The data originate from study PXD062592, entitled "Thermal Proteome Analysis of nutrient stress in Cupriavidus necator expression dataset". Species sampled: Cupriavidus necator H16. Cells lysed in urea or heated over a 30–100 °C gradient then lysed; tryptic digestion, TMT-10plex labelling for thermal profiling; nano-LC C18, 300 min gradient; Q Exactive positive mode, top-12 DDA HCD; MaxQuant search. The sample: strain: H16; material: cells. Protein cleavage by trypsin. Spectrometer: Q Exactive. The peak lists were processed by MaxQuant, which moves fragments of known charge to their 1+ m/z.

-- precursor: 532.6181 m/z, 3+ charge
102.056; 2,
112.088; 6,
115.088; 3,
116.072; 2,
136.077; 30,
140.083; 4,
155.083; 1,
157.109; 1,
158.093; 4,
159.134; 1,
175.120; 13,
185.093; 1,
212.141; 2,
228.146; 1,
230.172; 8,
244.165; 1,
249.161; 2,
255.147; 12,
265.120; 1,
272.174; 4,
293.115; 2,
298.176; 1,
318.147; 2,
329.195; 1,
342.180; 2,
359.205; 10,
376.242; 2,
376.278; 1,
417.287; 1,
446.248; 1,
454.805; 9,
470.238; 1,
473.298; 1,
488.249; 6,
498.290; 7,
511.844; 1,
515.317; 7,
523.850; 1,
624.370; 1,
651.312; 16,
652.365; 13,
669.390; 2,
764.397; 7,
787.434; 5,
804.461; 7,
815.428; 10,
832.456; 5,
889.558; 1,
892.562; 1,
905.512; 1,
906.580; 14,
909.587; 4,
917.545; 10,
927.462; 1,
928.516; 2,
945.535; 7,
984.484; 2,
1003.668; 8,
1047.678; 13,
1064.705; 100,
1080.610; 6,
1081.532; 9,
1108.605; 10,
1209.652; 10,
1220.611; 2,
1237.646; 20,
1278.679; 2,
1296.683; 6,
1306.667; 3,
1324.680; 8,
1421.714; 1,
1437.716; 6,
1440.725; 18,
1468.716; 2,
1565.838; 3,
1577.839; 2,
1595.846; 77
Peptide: (tmt)-ERPGYIYESPR
Conf.: 98%
Competing matches: nothing close
Monoisotopic mass: 1594.8306 Da | Precursor error: +1.1 ppm | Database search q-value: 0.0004 | Species: Cupriavidus necator | Observed mass: 1594.832 Da | Order not shown by the fragments: E1-R2
Assigned peaks: precursor = 1595.846; imm. Y = 136.077; b8 = 1237.646; y5 = 651.312; b4-NH3 = 652.365; y1 = 175.120; y2-NH3 = 255.147; y3 = 359.205; b5-NH3 = 815.428; b7 = 1108.605; a8 = 1209.652; a6 = 917.545; y9 = 1081.532; intact tag = 230.172; b9 = 1324.680; a5 = 804.461; b2 = 515.317; b6 = 945.535; y6 = 764.397; b2-NH3 = 498.290; imm. R-NH3 = 112.088; a7 = 1080.610; a9 = 1296.683; y4 = 488.249; b5 = 832.456; y2 = 272.174; y1-NH3 = 158.093; b9-H2O = 1306.667; y3-NH3 = 342.180; b6-NH3 = 928.516; int PGY = 318.147; y8 = 984.484; imm. E = 102.056; b8-NH3 = 1220.611; b4 = 669.390; y1-H2O = 157.109; y4-H2O = 470.238; y7 = 927.462; b3-NH3^2+ = 298.176